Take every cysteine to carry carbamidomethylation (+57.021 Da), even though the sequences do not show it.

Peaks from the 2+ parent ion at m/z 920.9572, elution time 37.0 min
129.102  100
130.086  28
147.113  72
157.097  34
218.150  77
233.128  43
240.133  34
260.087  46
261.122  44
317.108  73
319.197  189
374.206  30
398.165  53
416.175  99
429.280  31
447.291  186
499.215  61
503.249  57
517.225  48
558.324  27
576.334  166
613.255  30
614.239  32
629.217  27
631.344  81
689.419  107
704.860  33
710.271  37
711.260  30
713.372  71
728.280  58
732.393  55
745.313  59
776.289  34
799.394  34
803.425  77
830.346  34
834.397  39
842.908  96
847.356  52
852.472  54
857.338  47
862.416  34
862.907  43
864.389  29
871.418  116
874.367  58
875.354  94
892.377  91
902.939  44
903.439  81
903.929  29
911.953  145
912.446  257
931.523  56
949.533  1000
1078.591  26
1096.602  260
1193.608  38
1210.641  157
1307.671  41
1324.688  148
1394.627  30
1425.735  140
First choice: VGSGDTNNFPYLEKTAK, probability 0.99
Calculated monoisotopic mass: 1839.9003 Da | Precursor error: -0.2 ppm | Intensity explained: 90% | Protein match: N-acetylneuraminate-9-phosphate synthase (NANS, Q9NR45) | Location: 132-148 | Species: Homo sapiens | Neutral mass: 1839.900 Da | Stretches of unproven order: G4-D5
Ions assigned: 949.53 (y8), 1096.60 (y9), 912.45 (precursor-NH3++), 319.20 (y3), 447.29 (y4), 576.33 (y5), 1210.64 (y10), 1324.69 (y11), 911.95 (precursor-H2O++), 1425.74 (y12), 871.42 (y16++), 689.42 (y6), 129.10 (a2), 416.18 (b5), 842.91 (y15++), 875.35 (b9-NH3), 892.38 (b9), 631.34 (int PYLEK), 218.15 (y2), 317.11 (int GSGD), 147.11 (y1), 713.37 (y12++), 499.22 (b6-H2O), 745.31 (b8), 874.37 (b9-H2O), 728.28 (b8-NH3), 503.25 (int PYLE), 931.52 (y8-H2O), 732.39 (int PYLEKT), 852.47 (y7), 398.17 (b5-H2O), 517.23 (b6), 260.09 (int SGD), 261.12 (int PY), 862.91 (y16-NH3++), 233.13 (int PY-CO), 1307.67 (y11-NH3), 834.40 (y15-NH3++), 1193.61 (y10-NH3), 157.10 (b2), 799.39 (y14++), 862.42 (y16-H2O++), 704.86 (y12-NH3++), 614.24 (b7-NH3), 429.28 (y4-H2O), 374.21 (int PYL), 1394.63 (b13), 613.26 (b7-H2O), 864.39 (a9), 130.09 (y1-NH3), 558.32 (y5-H2O), 1078.59 (y9-H2O)

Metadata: The specimen is from Homo sapiens. Digestion enzyme: trypsin. MS/MS fragmentation: HCD.